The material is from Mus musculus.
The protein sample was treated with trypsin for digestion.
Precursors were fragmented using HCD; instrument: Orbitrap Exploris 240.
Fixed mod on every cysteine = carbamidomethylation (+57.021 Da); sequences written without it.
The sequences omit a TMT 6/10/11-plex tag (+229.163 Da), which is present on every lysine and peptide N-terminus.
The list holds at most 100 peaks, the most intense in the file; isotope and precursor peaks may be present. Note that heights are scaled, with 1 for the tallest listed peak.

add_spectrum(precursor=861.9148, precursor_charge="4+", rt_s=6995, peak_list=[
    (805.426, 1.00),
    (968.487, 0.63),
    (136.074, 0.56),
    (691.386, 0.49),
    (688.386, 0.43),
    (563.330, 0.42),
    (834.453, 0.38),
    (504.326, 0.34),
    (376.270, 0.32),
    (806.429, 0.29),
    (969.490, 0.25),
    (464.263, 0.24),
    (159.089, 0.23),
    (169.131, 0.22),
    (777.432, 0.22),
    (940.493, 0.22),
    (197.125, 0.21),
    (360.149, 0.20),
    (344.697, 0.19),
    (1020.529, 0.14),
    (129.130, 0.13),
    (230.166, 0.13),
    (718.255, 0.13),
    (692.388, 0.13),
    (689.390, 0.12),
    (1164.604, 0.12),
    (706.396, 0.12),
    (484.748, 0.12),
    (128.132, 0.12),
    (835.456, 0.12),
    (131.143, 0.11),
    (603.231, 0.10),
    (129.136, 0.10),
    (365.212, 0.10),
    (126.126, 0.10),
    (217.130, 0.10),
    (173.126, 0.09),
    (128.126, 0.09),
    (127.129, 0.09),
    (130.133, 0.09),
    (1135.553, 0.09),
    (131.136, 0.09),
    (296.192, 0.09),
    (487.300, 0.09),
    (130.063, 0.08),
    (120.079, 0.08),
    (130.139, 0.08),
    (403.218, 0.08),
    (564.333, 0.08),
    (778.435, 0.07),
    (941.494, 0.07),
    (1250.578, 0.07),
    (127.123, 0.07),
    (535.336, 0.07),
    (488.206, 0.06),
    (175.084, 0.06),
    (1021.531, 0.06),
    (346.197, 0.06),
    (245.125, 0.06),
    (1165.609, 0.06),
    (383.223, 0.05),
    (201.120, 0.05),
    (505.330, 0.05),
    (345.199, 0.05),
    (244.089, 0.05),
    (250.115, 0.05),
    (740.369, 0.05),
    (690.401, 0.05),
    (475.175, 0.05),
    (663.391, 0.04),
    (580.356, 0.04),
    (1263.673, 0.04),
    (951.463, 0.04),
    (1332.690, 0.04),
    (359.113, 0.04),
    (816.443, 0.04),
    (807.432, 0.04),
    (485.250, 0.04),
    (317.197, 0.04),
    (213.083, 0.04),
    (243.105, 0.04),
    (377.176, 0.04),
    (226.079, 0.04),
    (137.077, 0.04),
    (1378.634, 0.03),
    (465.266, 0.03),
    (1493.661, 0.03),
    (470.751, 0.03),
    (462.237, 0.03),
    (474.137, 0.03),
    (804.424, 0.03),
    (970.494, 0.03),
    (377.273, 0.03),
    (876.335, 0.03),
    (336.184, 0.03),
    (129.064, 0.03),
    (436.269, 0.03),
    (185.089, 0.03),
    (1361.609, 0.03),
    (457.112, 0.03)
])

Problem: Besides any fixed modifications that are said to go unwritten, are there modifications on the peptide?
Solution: Yes. Reportable: oxidation on W23.

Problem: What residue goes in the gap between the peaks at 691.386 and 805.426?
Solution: The separation is 114.040, consistent with asparagine (N) at residue mass 114.043.

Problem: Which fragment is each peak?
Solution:
376.27: y1+ +K
504.33: y2+ +Q
706.40: y3+ +W(+15.99)
777.43: y4+ +A
834.45: y5+ +G
1020.53: y6+ +W
1135.55: y7+ +D
1250.58: y8+ +D
1378.63: y9+ +Q
1493.66: y10+ +D
317.20: b1+ +S
464.26: b2+ +F
563.33: b3+ +V
691.39: b4+ +Q
805.43: b5+ +N
968.49: b6+ +Y
1164.60: b8+ +PV
1263.67: b9+ +V
487.30: y2-NH3+
688.39: y3-H2O+
1361.61: y9-NH3+
951.46: b6-NH3+
1332.69: b10-H2O+
436.27: a2+
535.34: a3+
663.39: a4+
940.49: a6+
129.06: internal GA
169.13: internal PV-CO
173.13: internal SI-CO
185.09: internal DP-CO
197.13: internal PV
201.12: internal SI
213.08: internal DP
217.13: internal PF-CO
243.11: internal QN
244.09: internal DQ
245.13: internal PF
296.19: internal PVV
359.11: internal DQD
360.15: internal DPF
383.22: internal PVVS
474.14: internal DQDD
475.18: internal DPFD
488.21: internal PFDQ
603.23: internal PFDQD
718.26: internal PFDQDD
120.08: imm. F
136.07: imm. Y
159.09: imm. W
230.17: cleaved tag
126.13: reporter ion
127.12: reporter ion
127.13: reporter ion
128.13: reporter ion
128.13: reporter ion
129.13: reporter ion
129.14: reporter ion
130.13: reporter ion
130.14: reporter ion
131.14: reporter ion
131.14: reporter ion
137.08: imm. Y isotope
377.27: y1+ isotope
465.27: b2+ isotope
505.33: y2+ isotope
564.33: b3+ isotope
689.39: y3-H2O+ isotope
692.39: b4+ isotope
778.44: y4+ isotope
806.43: b5+ isotope
807.43: b5+ 2nd isotope
835.46: y5+ isotope
941.49: a6+ isotope
969.49: b6+ isotope
970.49: b6+ 2nd isotope
1021.53: y6+ isotope
1165.61: b8+ isotope

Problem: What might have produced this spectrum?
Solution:
#1 SFVQNYPVVSIEDPFDQDDWGAW(+15.99)QK, 90%

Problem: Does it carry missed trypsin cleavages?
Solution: No missed cleavages.

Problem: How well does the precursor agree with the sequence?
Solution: The error is -12.0 ppm relative to the theoretical m/z of 861.9252.

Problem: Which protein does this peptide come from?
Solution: Alpha-enolase (Eno1, P17182), residues 282 to 306.